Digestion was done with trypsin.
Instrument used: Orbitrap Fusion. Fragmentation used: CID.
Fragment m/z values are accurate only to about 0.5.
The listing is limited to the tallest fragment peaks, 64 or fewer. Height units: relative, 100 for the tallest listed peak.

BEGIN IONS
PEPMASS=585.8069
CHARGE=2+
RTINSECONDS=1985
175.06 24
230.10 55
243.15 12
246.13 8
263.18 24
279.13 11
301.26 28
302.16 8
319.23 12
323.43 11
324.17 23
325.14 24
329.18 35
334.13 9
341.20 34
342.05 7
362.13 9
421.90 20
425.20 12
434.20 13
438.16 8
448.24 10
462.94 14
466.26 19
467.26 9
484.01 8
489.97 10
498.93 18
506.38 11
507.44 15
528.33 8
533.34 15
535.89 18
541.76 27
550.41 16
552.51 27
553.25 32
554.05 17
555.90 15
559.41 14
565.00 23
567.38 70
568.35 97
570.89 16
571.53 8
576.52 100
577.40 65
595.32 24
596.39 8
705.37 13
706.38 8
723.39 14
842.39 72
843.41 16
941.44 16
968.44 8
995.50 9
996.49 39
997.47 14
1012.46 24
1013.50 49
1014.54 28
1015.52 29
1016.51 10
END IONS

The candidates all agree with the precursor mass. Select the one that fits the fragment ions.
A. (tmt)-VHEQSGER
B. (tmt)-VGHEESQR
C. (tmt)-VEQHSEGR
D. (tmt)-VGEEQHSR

Candidate A: (tmt)-VHEQSGER. The matched b and y ions number 14 for A, 7 for B, 9 for C and 6 for D.

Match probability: 99%
Peak identities: y1 = 175.06 | a1 = 301.26 | b1 = 329.18 | y7++ = 421.90 | a2 = 438.16 | y4 or b2-H2O = 448.24 | b2 = 466.26 | a3 = 567.38 | parent-H2O++ = 576.52 | b3 = 595.32 | b3 13C = 596.39 | y6 or b4-H2O = 705.37 | b4 = 723.39 | y7 = 842.39 | y7 13C = 843.41 | a7 = 968.44 | b7 = 996.49 | b7 13C = 997.47